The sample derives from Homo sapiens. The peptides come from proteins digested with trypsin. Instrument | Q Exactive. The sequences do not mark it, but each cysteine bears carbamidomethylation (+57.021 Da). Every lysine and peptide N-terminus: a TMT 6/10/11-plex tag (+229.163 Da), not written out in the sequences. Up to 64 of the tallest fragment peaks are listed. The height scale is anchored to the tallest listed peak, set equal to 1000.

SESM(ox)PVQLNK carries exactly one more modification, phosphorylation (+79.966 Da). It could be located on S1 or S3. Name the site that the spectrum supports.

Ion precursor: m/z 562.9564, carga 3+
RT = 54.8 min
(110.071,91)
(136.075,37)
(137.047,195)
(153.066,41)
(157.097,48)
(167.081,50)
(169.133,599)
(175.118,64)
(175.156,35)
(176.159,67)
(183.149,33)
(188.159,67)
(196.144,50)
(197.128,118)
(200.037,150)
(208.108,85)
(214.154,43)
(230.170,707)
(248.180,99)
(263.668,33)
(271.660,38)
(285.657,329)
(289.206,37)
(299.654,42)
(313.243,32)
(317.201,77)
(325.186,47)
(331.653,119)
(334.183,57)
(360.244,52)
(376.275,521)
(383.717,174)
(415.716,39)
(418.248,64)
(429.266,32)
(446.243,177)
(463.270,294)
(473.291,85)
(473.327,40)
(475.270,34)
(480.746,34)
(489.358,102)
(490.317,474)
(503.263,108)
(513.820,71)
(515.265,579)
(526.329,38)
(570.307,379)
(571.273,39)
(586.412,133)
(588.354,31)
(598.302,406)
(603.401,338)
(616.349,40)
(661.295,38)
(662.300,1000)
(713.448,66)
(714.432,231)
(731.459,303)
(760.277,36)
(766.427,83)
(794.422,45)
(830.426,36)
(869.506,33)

The modification must be on S3, not on S1, to fit b(1) at 317.201 and b(2) at 446.243. The modification is placed on S3, which gives SES(ph)M(ox)PVQLNK.

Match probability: 0.99
Matched peaks: 376.28: y(1), 490.32: y(2), 603.40: y(3), 731.46: y(4), 317.20: b(1), 446.24: b(2), 760.28: b(4), 473.29: y(2)-NH3, 713.45: y(4)-H2O, 714.43: y(4)-NH3, 515.27: b(3)-H3PO4, 662.30: b(4)-H3PO4, 289.21: a(1), 418.25: a(2), 169.13: internal-PV-CO, 197.13: internal-PV, 325.19: internal-PVQ, 230.17: whole tag